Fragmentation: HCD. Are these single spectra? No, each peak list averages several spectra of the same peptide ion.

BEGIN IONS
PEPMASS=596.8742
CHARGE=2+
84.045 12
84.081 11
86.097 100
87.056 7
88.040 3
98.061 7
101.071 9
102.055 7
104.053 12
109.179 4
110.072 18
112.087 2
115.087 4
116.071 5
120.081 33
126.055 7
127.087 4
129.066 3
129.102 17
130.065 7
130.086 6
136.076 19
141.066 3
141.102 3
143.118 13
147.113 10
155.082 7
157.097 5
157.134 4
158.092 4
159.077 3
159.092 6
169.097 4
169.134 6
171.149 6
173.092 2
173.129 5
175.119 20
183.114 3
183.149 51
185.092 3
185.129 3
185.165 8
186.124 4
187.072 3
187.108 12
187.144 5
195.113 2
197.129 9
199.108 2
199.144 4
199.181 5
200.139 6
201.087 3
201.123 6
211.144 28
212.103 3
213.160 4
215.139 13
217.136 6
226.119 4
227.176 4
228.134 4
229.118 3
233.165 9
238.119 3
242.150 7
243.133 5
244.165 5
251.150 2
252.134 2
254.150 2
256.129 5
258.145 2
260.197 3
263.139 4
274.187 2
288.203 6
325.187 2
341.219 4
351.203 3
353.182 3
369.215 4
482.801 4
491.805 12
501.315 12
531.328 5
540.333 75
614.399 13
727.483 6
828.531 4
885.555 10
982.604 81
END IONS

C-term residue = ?
Arginine, written R.

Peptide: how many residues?
Residues: 12.

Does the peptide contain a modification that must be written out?
The answer is no.

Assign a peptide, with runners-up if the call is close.
LPPGTIIGAVVR [confident]

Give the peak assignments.
| m/z | ion |
|---|---|
| 175.119 | y1+ |
| 274.187 | y2+ |
| 501.315 | y5+ |
| 614.399 | y6+ |
| 727.483 | y7+ |
| 828.531 | y8+ |
| 885.555 | y9+ |
| 982.604 | y10+ |
| 491.805 | y10++ |
| 540.333 | y11++ |
| 211.144 | b2+ |
| 158.092 | y1-NH3+ |
| 482.801 | y10-H2O++ |
| 531.328 | y11-H2O++ |
| 183.149 | a2+ |
| 101.071 | int(GA-CO) |
| 127.087 | int(PG-CO) |
| 129.066 | int(GA) |
| 141.066 | int(GT-H2O) |
| 155.082 | int(PG) |
| 159.077 | int(GT) |
| 171.149 | int(VV-CO) |
| 187.144 | int(TI-CO) |
| 195.113 | int(PP) |
| 197.129 | int(TI-H2O) |
| 199.144 | int(VV) |
| 199.181 | int(II-CO) |
| 215.139 | int(TI) |
| 227.176 | int(II) |
| 228.134 | int(GAV) |
| 238.119 | int(PGT-H2O) |
| 242.150 | int(IGA) |
| 252.134 | int(PPG) |
| 256.129 | int(PGT) |
| 341.219 | int(IGAV) |
| 353.182 | int(PPGT) |
| 369.215 | int(PGTI) |
| 86.097 | imm L/I |
| 112.087 | imm R-NH3 |

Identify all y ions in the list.
y1, y2, y5, y6, y7, y8, y9, y10 and y11.

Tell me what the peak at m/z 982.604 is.
It is y10+ at m/z 982.604: the last 10 residues (PGTIIGAVVR), charge 1+.

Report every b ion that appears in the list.
b2.

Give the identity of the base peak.
You are looking at imm L/I at m/z 86.097, which corresponds to the immonium ion of leucine or isoleucine.